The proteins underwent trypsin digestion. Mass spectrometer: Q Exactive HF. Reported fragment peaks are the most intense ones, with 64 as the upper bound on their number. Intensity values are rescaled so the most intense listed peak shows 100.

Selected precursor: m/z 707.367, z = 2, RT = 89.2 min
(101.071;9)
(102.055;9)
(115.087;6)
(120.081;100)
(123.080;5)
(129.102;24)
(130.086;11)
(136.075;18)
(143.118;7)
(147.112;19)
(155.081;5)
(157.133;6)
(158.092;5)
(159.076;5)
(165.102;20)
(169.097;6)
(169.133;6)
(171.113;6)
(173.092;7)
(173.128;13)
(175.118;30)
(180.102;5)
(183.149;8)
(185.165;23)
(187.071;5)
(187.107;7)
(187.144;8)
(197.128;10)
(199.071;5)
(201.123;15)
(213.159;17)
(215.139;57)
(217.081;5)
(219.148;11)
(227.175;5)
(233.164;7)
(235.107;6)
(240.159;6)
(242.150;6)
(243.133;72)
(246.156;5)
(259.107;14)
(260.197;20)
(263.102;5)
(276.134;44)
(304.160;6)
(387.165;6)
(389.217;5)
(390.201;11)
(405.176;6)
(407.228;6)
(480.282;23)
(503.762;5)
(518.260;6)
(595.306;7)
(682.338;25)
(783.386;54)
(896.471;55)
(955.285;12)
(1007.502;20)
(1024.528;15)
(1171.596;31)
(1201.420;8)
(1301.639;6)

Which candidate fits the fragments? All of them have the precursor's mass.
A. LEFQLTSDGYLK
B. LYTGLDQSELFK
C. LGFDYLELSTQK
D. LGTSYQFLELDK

A, i.e. LEFQLTSDGYLK. Series b and y, matched ions: 12 for A, 1 for B, 2 for C and 2 for D.

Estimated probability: 0.99
Ions assigned:
147.112,y1
260.197,y2
480.282,y4
595.306,y5
682.338,y6
783.386,y7
896.471,y8
1024.528,y9
1171.596,y10
243.133,b2
390.201,b3
518.260,b4
129.102,y1-H2O
130.086,y1-NH3
1007.502,y9-NH3
503.762,y9-H2O++
215.139,a2
242.150,QL internal
276.134,FQ internal
387.165,EFQ-H2O internal
389.217,FQL internal
405.176,EFQ internal
101.071,Imm-Q
102.055,Imm-E
120.081,Imm-F
136.075,Imm-Y